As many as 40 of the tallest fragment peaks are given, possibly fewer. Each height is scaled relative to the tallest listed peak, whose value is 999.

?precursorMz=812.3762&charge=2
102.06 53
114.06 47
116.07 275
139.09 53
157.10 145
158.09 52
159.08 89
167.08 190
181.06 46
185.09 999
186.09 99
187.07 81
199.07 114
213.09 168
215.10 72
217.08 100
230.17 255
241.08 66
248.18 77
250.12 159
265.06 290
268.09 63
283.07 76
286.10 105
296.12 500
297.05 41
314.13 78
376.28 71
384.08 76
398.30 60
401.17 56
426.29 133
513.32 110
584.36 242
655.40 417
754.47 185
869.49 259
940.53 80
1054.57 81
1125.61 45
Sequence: [TMT6plex]-PVSAAVDANASES[Phospho]P, probability 0.98
Modified residues: a TMT 6/10/11-plex tag on the N-terminus and phosphorylation on S13
Formula: C62[13C]4H108N16[15N]O28P
Calculated mass: 1622.7392 Da
Error: -0.8 ppm
Matched intensity: 72%
Bond coverage: 11 of 13
Protein's organism: Homo sapiens
Observed mass: 1622.738 Da
Residues the ladder does not order: P1-V2, S11-E12
Annotation: 102.06 (imm(E)), 116.07 (y1), 158.09 (int AN-CO), 159.08 (int SA), 185.09 (y2-H3PO4), 186.09 (int AN), 187.07 (int DA), 199.07 (int SE-H2O), 215.10 (int VD), 217.08 (int SE), 230.17 (tag ion), 265.06 (y2-H2O), 283.07 (y2), 297.05 (int ES[Phospho]), 314.13 (y3-H3PO4), 384.08 (int SES[Phospho]), 398.30 (a2), 401.17 (y4-H3PO4), 426.29 (b2), 513.32 (b3), 584.36 (b4), 655.40 (b5), 754.47 (b6), 869.49 (b7), 940.53 (b8), 1054.57 (b9), 1125.61 (b10)

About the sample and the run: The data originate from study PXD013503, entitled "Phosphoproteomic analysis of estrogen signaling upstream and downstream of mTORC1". The sample derives from Homo sapiens. Sample details: strain: MCF-7; material: cells; mixed conditions: estrogen; estrogen plus rapamycin. The data come from Q Exactive.